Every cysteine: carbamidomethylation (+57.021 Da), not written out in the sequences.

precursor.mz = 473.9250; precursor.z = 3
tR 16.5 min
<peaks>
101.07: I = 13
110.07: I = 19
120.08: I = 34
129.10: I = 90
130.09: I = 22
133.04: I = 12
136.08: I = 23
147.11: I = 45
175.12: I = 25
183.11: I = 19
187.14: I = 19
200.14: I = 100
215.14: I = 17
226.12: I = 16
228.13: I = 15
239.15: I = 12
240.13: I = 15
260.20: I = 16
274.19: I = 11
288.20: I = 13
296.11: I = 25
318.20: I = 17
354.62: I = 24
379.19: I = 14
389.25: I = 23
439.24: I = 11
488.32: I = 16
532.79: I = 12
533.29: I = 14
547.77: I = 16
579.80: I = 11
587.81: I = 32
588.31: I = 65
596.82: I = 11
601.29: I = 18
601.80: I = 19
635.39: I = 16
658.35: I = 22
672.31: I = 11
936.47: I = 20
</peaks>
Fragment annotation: 147.11 y1 +K, 389.25 y3 +NK, 488.32 y4 +V, 635.39 y5 +F, 318.20 y5(2+), 936.47 y8 +GED, 532.79 y9(2+) +K, 596.82 y10(2+) +Q, 228.13 b2 +NI, 129.10 y1-18, 130.09 y1-17, 587.81 y10-18(2+), 588.31 y10-17(2+), 200.14 a2, 101.07 imm. Q, 120.08 imm. F, 533.29 y9(2+) 13C
Putative peptide: NIQKGEDFVNKK (near certain, 99%)
Modifications: none | Elemental formula: C62H102N18O20 | Calculated mass: 1418.7518 Da | Mass error: +1.0 ppm | Matched intensity: 58% | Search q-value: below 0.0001 | From protein: Malate dehydrogenase (A0A7M7Q803) | Location: 329-340 | Species: Nasonia vitripennis | Measured neutral mass: 1418.753 Da | Residues the ladder does not order: N1-I2, G5-D7, N10-K11

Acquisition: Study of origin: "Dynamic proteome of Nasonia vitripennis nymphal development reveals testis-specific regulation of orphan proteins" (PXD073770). Biological source: Nasonia vitripennis. Proteomic profiling of heads, legs and testes of Nasonia vitripennis males across four successive pupal stages (white, red-eyed white, bicolor, black nymph), with a focus on testis differentiation. Each tissue and stage was sampled as three independent pools of 64 wasps. The proteins underwent trypsin digestion. Tandem mass spectra were obtained on Q Exactive HF.